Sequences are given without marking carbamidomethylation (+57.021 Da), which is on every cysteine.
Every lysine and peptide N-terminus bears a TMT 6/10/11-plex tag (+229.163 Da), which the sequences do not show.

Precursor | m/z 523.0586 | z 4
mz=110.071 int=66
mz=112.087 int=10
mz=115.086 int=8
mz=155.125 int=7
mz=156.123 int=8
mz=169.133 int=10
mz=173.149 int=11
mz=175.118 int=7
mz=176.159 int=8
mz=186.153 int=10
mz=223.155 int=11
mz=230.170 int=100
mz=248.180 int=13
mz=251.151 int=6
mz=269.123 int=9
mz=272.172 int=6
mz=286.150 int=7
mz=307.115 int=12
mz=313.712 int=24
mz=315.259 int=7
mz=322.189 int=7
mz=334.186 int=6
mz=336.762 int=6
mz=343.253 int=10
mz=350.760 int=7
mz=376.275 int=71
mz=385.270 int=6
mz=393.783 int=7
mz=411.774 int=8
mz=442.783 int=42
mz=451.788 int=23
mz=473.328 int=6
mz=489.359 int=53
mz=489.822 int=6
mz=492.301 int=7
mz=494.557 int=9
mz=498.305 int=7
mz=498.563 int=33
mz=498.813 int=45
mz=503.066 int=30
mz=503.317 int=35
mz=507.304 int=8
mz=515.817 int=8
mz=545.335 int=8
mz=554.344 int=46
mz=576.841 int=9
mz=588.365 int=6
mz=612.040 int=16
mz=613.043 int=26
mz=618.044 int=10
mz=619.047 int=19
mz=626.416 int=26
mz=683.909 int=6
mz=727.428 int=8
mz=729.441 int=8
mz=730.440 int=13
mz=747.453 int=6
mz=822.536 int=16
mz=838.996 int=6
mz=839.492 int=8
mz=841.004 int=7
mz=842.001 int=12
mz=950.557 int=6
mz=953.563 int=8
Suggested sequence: LKS(+79.97)DERPVHIK
ID confidence: confident
Other candidates: -
Modified residues: phosphorylation on S3
Calculated mass: 2088.2065 Da
Error: -0.6 ppm
Matched intensity: 59%
Backbone bonds with an ion: 8 of 10
Protein: E3 ubiquitin-protein ligase TRIM33 (TRIM33, Q9UPN9)
Location: 1117-1127
Measured neutral mass: 2088.205 Da
Annotation: H immonium (110.07), R-NH3 immonium (112.09), internal HI-CO (223.16), intact tag (230.17), internal HI (251.15), internal ER (286.15), y3²⁺ (313.71), a1 (315.26), internal PVH (334.19), b1 (343.25), b2²⁺ (350.76), y1 (376.28), b3-H3PO4²⁺ (385.27), y5²⁺ (411.77), b4-H3PO4²⁺ (442.78), y2 (489.36), y6²⁺ (489.82), parent-H3PO4⁴⁺ (498.56), parent-H3PO4⁴⁺ isotope (498.81), b5-H3PO4²⁺ (507.30), y7-H2O²⁺ (545.34), y7²⁺ (554.34), y3 (626.42), y5 (822.54)

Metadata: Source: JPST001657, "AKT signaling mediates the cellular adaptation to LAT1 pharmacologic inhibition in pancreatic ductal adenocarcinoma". The biological source of the sample is Homo sapiens. The proteins had been digested by trypsin. Instrument | Q Exactive.